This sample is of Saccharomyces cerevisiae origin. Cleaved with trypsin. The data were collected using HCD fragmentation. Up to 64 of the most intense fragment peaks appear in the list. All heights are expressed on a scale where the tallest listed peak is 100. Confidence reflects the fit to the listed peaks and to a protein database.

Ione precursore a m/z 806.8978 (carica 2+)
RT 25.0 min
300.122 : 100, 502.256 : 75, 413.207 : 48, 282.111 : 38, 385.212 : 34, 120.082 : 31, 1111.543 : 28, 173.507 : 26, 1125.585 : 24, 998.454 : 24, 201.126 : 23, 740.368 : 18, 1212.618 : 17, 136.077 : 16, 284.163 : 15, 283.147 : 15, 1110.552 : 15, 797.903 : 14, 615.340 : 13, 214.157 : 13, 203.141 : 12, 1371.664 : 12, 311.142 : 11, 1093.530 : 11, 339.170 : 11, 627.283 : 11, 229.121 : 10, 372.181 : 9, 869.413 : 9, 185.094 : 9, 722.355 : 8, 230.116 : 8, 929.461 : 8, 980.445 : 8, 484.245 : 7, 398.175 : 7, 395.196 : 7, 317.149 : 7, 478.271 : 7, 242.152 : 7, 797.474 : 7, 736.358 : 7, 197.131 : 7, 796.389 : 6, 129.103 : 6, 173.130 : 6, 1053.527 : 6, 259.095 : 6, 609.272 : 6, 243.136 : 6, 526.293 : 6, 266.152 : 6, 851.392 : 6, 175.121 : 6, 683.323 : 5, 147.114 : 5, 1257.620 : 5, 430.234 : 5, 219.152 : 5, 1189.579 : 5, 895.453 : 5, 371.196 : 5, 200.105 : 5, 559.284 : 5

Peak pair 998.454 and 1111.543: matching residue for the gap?
The spacing comes out at 113.089. That corresponds to leucine or isoleucine (L/I), residue mass 113.084.

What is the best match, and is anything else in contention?
FYSTQIEELPSDIA (very high, 99%)

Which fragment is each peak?
120.082 → F immonium
136.077 → Y immonium
203.141 → y2
282.111 → int PSD-H2O
283.147 → a2
300.122 → int PSD
311.142 → b2
317.149 → int STQ
371.196 → int QIE
372.181 → int IEE
398.175 → b3
413.207 → int LPSD
430.234 → int STQI
484.245 → y5-H2O
502.256 → y5
609.272 → b5-H2O
615.340 → y6
627.283 → b5
722.355 → b6-H2O
740.368 → b6
869.413 → b7
980.445 → b8-H2O
998.454 → b8
1093.530 → b9-H2O
1111.543 → b9

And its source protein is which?
ATP-dependent RNA helicase eIF4A (TIF1, P10081), residues 378 to 391.

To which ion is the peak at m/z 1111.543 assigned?
The signal at m/z 1111.543 corresponds to b9, namely the first 9 residues (FYSTQIEEL), charge 1+.

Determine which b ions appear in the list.
b2, b3, b5, b6, b7, b8 and b9.